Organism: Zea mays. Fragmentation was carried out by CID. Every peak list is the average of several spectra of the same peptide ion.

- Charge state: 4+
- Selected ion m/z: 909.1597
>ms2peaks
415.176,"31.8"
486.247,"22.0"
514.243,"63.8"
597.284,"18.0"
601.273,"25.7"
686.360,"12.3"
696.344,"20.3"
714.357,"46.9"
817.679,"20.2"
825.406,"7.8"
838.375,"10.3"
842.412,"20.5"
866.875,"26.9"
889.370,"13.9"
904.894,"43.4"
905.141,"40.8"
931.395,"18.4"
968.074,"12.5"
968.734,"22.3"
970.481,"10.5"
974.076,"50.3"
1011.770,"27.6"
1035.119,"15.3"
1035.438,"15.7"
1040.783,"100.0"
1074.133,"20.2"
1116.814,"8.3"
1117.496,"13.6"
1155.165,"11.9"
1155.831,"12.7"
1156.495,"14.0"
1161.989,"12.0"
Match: GIDEVSLQQDVQTEDSEDHADGKEDQPAQHGQK (confidence 90%)
Mods: none | Theoretical neutral mass: 3632.6099 Da | Explained intensity: 69% | Cleavages seen: 7 of 32 | Order not shown by the fragments: G1-I2, Q9-K33
Explained peaks:
| m/z | ion |
|---|---|
| 415.18 | b4 |
| 486.25 | a5 |
| 514.24 | b5 |
| 601.27 | b6 |
| 686.36 | a7 |
| 696.34 | b7-18 |
| 714.36 | b7 |
| 842.41 | b8 |
| 904.89 | p-17^4 |
| 905.14 | p-17^4 isotope |
| 931.40 | y25^3 |
| 974.08 | y26^3 |
| 1011.77 | y27^3 |
| 1040.78 | y28^3 |
| 1116.81 | y30^3 |
| 1155.17 | y31^3 |